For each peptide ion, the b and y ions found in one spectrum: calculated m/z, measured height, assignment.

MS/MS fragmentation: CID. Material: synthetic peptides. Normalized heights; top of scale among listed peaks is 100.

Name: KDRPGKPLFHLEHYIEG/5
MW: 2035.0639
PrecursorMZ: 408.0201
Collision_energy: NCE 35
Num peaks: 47
134.082 1 b3^3+
166.433 1 b4^3+
185.440 4 b5^3+
200.619 1 b3^2+
205.082 7 y2
228.138 1 b6^3+
244.129 1 b2
249.145 1 b4^2+
260.489 1 b7^3+
298.184 2 b8^3+
309.648 1 y5^2+
318.166 1 y3
333.163 2 y8^3+
341.703 2 b6^2+
382.186 1 y9^3+
390.230 48 b7^2+
419.880 2 y10^3+
430.587 31 b11^3+
430.711 31 y7^2+
446.772 2 b8^2+
452.231 99 y11^3+
473.602 3 b12^3+
481.229 2 y4
497.283 2 b4
499.241 2 y8^2+
513.937 16 y13^3+
519.288 13 b13^3+
546.288 1 y14^3+
554.305 2 b5
573.642 100 b14^3+
598.321 1 y15^3+
611.337 4 b15^3+
618.288 1 y5
636.664 1 y16^3+
645.378 1 b11^2+
654.351 1 b16^3+
682.399 1 b6
709.899 1 b12^2+
747.331 1 y6
770.401 2 y13^2+
778.428 4 b13^2+
779.452 2 b7
859.960 1 b14^2+
860.415 1 y7
892.536 1 b8
896.978 1 y15^2+
981.023 1 b16^2+

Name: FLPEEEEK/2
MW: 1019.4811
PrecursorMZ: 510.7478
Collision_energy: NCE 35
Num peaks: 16
147.113 1 y1
261.160 31 b2
276.155 1 y2
332.145 1 y5^2+
358.213 1 b3
380.672 56 y6^2+
405.198 1 y3
437.214 1 y7^2+
487.255 1 b4
534.241 1 y4
616.298 1 b5
663.283 1 y5
745.340 1 b6
760.336 100 y6
873.420 1 y7
874.383 1 b7

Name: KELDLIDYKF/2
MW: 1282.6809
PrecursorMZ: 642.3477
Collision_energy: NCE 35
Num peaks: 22
258.145 1 b2
294.181 7 y2
343.181 1 y5^2+
371.229 4 b3
399.723 1 y6^2+
414.229 1 b7^2+
457.237 64 y7^2+
457.245 64 y3
486.256 17 b4
559.808 8 b9^2+
572.271 15 y4
578.300 1 y9^2+
599.340 11 b5
685.356 6 y5
712.424 26 b6
798.440 15 y6
827.451 100 b7
913.467 5 y7
990.514 45 b8
1026.551 11 y8
1118.609 6 b9
1155.593 15 y9

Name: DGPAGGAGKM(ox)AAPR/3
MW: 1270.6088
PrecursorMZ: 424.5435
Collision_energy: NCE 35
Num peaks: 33
136.589 1 y2^2+
172.108 1 y3^2+
173.056 3 b2
175.119 1 y1
207.627 1 y4^2+
270.108 8 b3
272.172 12 y2
281.144 24 y5^2+
341.146 14 b4
343.209 17 y3
345.192 2 y6^2+
356.175 5 b9^2+
373.703 18 y7^2+
398.167 11 b5
409.221 13 y8^2+
414.246 19 y4
429.692 1 b10^2+
437.732 35 y9^2+
455.188 2 b6
465.211 13 b11^2+
466.243 100 y10^2+
500.729 5 b12^2+
501.761 32 y11^2+
526.226 3 b7
549.256 1 b13^2+
550.287 30 y12^2+
561.281 11 y5
578.798 1 y13^2+
583.247 1 b8
689.376 1 y6
711.342 7 b9
817.435 1 y8
858.377 1 b10

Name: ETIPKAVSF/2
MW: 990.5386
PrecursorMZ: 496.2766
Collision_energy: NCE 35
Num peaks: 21
166.086 23 y1
231.098 3 b2
253.118 47 y2
276.163 2 y5^2+
285.168 1 b5^2+
324.689 46 y6^2+
344.182 7 b3
352.187 2 y3
381.231 5 y7^2+
413.737 7 b8^2+
423.224 9 y4
431.755 1 y8^2+
441.234 1 b4
551.319 10 y5
569.329 4 b5
640.366 1 b6
648.372 100 y6
739.435 6 b7
761.456 5 y7
826.467 13 b8
862.503 1 y8

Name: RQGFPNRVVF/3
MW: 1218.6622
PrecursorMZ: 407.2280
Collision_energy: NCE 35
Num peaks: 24
143.087 1 b2^2+
166.086 13 y1
171.598 1 b3^2+
245.132 2 b4^2+
265.155 2 y2
285.167 1 b2
342.188 4 b3
350.680 1 b6^2+
364.223 1 y3
366.214 19 y6^2+
428.730 2 b7^2+
439.748 1 y7^2+
468.259 1 y8^2+
478.265 8 b8^2+
489.257 10 b4
520.324 1 y4
527.799 100 b9^2+
532.288 1 y9^2+
586.310 1 b5
634.367 1 y5
700.353 1 b6
731.420 5 y6
878.488 1 y7
935.510 1 y8

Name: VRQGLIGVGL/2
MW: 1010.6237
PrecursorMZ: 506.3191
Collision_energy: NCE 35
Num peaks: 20
189.123 48 y2
256.177 10 b2
288.192 7 y3
334.216 1 b6^2+
345.213 30 y4
362.727 11 b7^2+
384.235 6 b3
412.261 96 b8^2+
440.772 66 b9^2+
456.785 3 y9^2+
458.297 25 y5
554.341 28 b5
571.381 1 y6
628.403 1 y7
667.425 70 b6
724.446 27 b7
756.461 16 y8
823.515 100 b8
880.536 10 b9
912.562 1 y9

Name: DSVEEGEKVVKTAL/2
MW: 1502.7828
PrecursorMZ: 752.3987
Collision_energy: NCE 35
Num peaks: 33
302.135 6 b3
304.187 6 y3
379.760 1 y7^2+
431.177 12 b4
432.282 40 y4
444.282 2 y8^2+
472.792 5 y9^2+
487.227 2 b9^2+
531.350 23 y5
536.761 4 b10^2+
537.314 7 y10^2+
560.220 15 b5
600.809 6 b11^2+
601.835 19 y11^2+
617.241 5 b6
630.419 13 y6
651.333 99 b12^2+
651.369 99 y12^2+
686.851 77 b13^2+
694.885 68 y13^2+
746.284 1 b7
758.513 5 y7
874.379 8 b8
887.556 9 y8
944.578 43 y9
973.447 47 b9
1072.516 100 b10
1073.620 61 y10
1200.611 51 b11
1202.663 19 y11
1301.658 4 b12
1301.731 4 y12
1372.695 1 b13

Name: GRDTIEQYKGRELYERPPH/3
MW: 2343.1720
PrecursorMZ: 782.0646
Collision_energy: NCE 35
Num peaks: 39
253.130 10 y2
318.167 1 y5^2+
329.157 15 b3
350.182 32 y3
430.204 3 b4
456.240 6 y7^2+
482.230 4 b8^2+
506.283 26 y4
520.762 2 y8^2+
543.289 6 b5
546.278 1 b9^2+
598.812 9 y9^2+
627.323 38 y10^2+
635.326 15 y5
652.839 24 b11^2+
672.331 64 b6
691.370 23 y11^2+
717.360 46 b12^2+
798.389 20 y6
800.390 16 b7
836.931 100 y13^2+
855.434 7 b14^2+
901.453 41 y14^2+
911.473 41 y7
919.955 48 b15^2+
957.995 46 y15^2+
963.453 13 b8
998.006 45 b16^2+
1008.518 92 y16^2+
1040.516 34 y8
1046.532 11 b17^2+
1066.032 97 y17^2+
1091.548 12 b9
1095.059 4 b18^2+
1144.083 2 y18^2+
1148.569 6 b10
1253.639 1 y10
1381.734 1 y11
1709.861 1 b14

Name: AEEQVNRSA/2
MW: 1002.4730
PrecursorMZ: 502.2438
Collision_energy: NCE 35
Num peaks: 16
177.087 11 y2
201.087 33 b2
330.130 20 b3
333.188 32 y3
402.204 51 y7^2+
414.204 19 b7^2+
447.231 100 y4
457.720 82 b8^2+
458.188 22 b4
466.725 26 y8^2+
546.299 37 y5
557.257 31 b5
674.358 27 y6
803.401 31 y7
827.401 24 b7
914.433 2 b8